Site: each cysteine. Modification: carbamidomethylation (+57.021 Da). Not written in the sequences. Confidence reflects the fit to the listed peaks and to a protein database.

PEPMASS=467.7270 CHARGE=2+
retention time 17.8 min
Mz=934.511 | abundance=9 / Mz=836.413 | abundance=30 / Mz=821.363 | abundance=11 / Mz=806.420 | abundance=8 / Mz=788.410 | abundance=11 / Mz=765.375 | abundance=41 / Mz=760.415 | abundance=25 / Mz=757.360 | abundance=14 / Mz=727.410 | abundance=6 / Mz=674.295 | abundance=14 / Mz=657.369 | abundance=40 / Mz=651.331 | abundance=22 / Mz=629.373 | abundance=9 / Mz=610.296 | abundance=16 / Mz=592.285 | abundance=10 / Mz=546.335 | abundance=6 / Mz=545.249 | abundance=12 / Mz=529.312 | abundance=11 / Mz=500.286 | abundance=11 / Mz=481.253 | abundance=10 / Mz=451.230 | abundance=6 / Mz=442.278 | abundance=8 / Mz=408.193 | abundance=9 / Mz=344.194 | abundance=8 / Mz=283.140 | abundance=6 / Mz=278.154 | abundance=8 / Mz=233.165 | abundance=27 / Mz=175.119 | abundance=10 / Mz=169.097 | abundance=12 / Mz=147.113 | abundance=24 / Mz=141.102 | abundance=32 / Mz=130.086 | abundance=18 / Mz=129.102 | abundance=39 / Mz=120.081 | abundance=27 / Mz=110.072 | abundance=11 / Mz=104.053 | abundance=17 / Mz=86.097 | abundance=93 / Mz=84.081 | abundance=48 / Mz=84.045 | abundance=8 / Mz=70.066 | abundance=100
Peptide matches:
  IFEHNM(ox)K 99%
Elemental formula: C41H63N11O12S | Calculated monoisotopic mass: 933.4378 Da | Error: +1.7 ppm | Species: Schistosoma mansoni | Observed mass: 933.439 Da | Residues whose order the peaks leave open: N5-M6
Annotated peaks: 86.097: immonium L/I, 84.081: immonium K-NH3, 129.102: y1-H2O, 233.165: a2, 120.081: immonium F, 147.113: y1, 130.086: y1-NH3, 104.053: immonium M, 610.296: y5-CH4SO, 674.295: y5, 757.360: y6-CH4SO, 545.249: y4, 110.072: immonium H, 821.363: y6, 481.253: y4-CH4SO, 408.193: y3, 84.045: immonium E-H2O, 344.194: y3-CH4SO

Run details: organism=Schistosoma mansoni. Sample details: material: esophageal fragment; time: adult, 45 days after mouse infection. The peptides come from proteins digested with trypsin.